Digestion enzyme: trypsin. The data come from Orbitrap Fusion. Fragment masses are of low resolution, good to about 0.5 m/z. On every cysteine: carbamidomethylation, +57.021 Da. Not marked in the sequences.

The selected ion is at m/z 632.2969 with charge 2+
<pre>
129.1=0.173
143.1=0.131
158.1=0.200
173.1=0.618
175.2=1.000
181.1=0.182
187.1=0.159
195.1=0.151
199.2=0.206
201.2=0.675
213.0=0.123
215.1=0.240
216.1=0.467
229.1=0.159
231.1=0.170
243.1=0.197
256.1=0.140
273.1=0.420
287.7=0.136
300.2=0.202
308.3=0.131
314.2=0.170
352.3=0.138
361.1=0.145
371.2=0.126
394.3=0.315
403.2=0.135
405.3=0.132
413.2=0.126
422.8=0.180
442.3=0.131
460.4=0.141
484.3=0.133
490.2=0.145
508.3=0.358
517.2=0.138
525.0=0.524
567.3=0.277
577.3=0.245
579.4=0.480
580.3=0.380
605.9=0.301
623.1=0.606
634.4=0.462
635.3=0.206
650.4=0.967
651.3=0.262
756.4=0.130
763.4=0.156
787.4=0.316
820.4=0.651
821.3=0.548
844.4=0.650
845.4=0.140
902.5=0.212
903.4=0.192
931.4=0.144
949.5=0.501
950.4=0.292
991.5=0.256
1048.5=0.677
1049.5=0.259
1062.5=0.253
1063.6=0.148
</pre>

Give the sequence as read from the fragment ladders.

A precursor at m/z 632.2969 with charge 2+ means a neutral mass of 1262.579 Da.

y ladder (C-terminus first), start = water + proton (19.018):
y1 175.2: +156.2 = R
y(n) 361.1: +185.9 = maybe W, or A + D, or E + G, or S + V; order not shown
y(n) 508.3: +147.2 = F
y(n) 579.4: +71.1 = A
y(n) 650.4: +71.0 = A
y(n) 787.4: +137.0 = H
y(n) 844.4: +57.0 = G
y(n) 991.5: +147.1 = F
y(n) 1048.5: +57.0 = G
The last y ion falls 215.1 short of MH+, which corresponds to maybe K/Q + S, or N + T; order not shown

Here is the b series, read from the N-terminus and starting from a proton (1.007):
b2 216.1: +215.1 = maybe K/Q + S, or N + T; order not shown
b3 273.1: +57.0 = G
b(n) 756.4: +483.3 = an unresolved gap

Partial sequence: (215.1 Da)GFGHAAF(185.9 Da)R.

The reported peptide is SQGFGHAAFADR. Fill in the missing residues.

215.1 Da is SQ, whose residues add up to 215.091.
185.9 Da is AD, whose residues add up to 186.064.
Peptide mass: 1262.579 Da (calculated).

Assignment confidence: 99%
Assigned peaks:
y1-NH3 158.1
y1 175.2
b2-NH3 199.2
b2 216.1
b3-NH3 256.1
b3 273.1
y3 361.1
y7 2+ 394.3
b4-NH3 403.2
y8 2+ 422.8
y4 508.3
y10 2+ 525.0
y5 579.4
p-H2O 2+ 623.1
y6 650.4
y6 isotope 651.3
b8 756.4
y7 787.4
y8 844.4
y8 isotope 845.4
y9 991.5
y10 1048.5
y10 isotope 1049.5